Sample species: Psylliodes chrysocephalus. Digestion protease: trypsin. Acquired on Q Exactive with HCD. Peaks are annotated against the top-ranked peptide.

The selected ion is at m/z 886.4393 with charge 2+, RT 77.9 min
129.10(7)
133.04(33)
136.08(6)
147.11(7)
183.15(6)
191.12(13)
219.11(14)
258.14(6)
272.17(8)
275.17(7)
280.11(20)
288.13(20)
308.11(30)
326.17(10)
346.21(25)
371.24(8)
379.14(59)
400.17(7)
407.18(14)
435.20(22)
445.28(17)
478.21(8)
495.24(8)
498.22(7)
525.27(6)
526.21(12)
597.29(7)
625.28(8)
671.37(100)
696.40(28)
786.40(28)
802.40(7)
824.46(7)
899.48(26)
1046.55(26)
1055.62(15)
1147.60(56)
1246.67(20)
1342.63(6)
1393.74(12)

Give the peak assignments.
129.10 = y1-18, 133.04 = imm. C(cam), 147.11 = y1, 191.12 = a2, 219.11 = b2, 258.14 = y2-17, 275.17 = y2, 280.11 = internal FC(cam)-28, 308.11 = internal FC(cam), 326.17 = internal LDP, 346.21 = y3, 379.14 = b3, 407.18 = internal C(cam)FV, 445.28 = y4, 498.22 = a4, 525.27 = internal PEVAQ, 526.21 = b4, 597.29 = a5, 625.28 = b5, 671.37 = y6, 786.40 = y7, 899.48 = y8, 1046.55 = y9, 1147.60 = y10, 1246.67 = y11, 1393.74 = y12

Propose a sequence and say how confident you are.
AFC(cam)FVTFLDPEVAQK
Posterior probability: 99%

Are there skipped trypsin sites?
It has none.

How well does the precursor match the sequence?
The m/z calculates to 886.4398, so the error is -0.6 ppm.